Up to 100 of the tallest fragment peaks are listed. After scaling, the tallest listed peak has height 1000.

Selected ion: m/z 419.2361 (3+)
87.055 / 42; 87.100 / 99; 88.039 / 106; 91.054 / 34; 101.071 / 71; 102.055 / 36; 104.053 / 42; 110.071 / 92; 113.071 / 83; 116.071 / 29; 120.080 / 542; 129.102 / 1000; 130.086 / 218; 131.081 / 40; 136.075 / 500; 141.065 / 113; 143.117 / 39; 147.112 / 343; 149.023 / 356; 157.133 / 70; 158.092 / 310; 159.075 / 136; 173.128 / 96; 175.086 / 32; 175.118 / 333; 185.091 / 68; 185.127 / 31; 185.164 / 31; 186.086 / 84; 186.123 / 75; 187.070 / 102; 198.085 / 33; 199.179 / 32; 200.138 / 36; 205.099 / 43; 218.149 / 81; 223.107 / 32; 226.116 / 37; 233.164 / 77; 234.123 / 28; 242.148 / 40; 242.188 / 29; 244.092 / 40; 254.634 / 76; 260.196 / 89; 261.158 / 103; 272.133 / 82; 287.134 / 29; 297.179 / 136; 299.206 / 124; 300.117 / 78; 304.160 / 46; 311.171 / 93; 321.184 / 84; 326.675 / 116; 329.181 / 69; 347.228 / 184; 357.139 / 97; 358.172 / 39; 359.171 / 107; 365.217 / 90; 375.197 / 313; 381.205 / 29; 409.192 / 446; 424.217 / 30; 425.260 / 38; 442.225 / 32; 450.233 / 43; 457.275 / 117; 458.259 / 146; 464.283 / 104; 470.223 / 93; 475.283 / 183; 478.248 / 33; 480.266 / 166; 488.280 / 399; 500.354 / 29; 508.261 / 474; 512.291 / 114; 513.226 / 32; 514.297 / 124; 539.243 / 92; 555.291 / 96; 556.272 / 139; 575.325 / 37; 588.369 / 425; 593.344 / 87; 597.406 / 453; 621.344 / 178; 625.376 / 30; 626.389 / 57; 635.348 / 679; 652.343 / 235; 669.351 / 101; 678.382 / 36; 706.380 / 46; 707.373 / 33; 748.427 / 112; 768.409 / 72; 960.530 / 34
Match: DRHVIFLAER
Confidence: near certain
Molecular formula: C56H90N18O15 | Monoisotopic mass: 1254.6833 Da | Error: +2.5 ppm | Explained intensity: 35% | Observed mass: 1254.686 Da | Termini: one end was not made by the enzyme
Annotation:
a_1: 88.039
immonium E: 102.055
immonium H: 110.071
immonium F: 120.080
y_1-NH3: 158.092
y_1: 175.118
b_3^2+: 205.099
b_4^2+: 254.634
b_2: 272.133
y_2-NH3: 287.134
y_2: 304.160
b_5^2+: 311.171
y_3-NH3: 358.172
y_3: 375.197
b_3: 409.192
a_4: 480.266
y_4: 488.280
b_4: 508.261
b_5: 621.344
y_5: 635.348
y_6: 748.427
b_6: 768.409

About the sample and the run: This one is from Saccharomyces cerevisiae. Recorded for this sample: material: whole cell lysate, affinity pulldown eluate; medium: YPD; time: mid-exponential phase. Digestion: trypsin. Instrument used: Q Exactive.